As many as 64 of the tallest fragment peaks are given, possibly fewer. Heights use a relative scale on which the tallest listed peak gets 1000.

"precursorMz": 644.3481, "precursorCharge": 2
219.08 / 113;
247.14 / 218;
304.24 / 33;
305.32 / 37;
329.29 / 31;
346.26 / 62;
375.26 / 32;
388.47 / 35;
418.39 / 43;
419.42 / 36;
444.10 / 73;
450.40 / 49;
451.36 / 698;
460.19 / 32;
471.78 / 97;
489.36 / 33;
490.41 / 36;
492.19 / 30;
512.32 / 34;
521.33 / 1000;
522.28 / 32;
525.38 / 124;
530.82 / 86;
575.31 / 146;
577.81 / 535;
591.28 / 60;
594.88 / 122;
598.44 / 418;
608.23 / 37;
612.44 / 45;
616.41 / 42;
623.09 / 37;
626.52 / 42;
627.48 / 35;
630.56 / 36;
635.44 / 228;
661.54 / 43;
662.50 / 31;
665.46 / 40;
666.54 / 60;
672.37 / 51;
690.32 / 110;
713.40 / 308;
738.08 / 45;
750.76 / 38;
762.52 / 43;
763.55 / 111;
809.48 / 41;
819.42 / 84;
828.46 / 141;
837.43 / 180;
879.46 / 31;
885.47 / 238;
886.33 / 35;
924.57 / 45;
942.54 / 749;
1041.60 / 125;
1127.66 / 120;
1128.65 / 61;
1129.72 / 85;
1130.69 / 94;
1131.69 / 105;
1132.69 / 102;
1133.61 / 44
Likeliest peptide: VFVGGDDFK[+304.2071] (firm)
PTMs: a TMTpro tag on K9
Formula: C54[13C]7H91N11[15N]2O17
Calculated mass: 1286.6831 Da
Intensity explained: 66%
Backbone bonds with an ion: 8 of 8
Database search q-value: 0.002
Source protein: Inositol-3-phosphate synthase 1 (ISYNA1, Q9NPH2)
Taxon: Homo sapiens
Precursor neutral mass: 1286.682 Da
Stretches of unproven order: none
Marked peaks: 219.08 = a2, 247.14 = b2, 346.26 = b3, 375.26 = a4, 451.36 = y1, 460.19 = b5, 471.78 = y6++, 521.33 = y7++, 575.31 = b6, 594.88 = y8++, 598.44 = y2, 635.44 = parent-H2O++, 672.37 = b7-H2O, 690.32 = b7, 713.40 = y3, 819.42 = b8-H2O, 828.46 = y4, 837.43 = b8, 885.47 = y5, 886.33 = y5 M+1, 924.57 = y6-H2O, 942.54 = y6, 1041.60 = y7

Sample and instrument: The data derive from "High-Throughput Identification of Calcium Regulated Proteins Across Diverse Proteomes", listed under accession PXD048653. Species of origin: Homo sapiens. Proteome integral solubility alteration (PISA) thermal stability assays were used to find proteins whose thermostability changes with calcium, across human cell lysate, yeast lysate and mouse mitochondria. In these runs, HEK293T lysates treated with EGTA, calcium, magnesium or calcium plus magnesium were heated over a 42-62 °C gradient, and the soluble fractions were TMTpro-multiplexed and fractionated. Peptides were generated by digestion with trypsin. Instrument = Orbitrap Eclipse; fragmentation = CID. The fragment scans are low resolution (about ±0.5 m/z).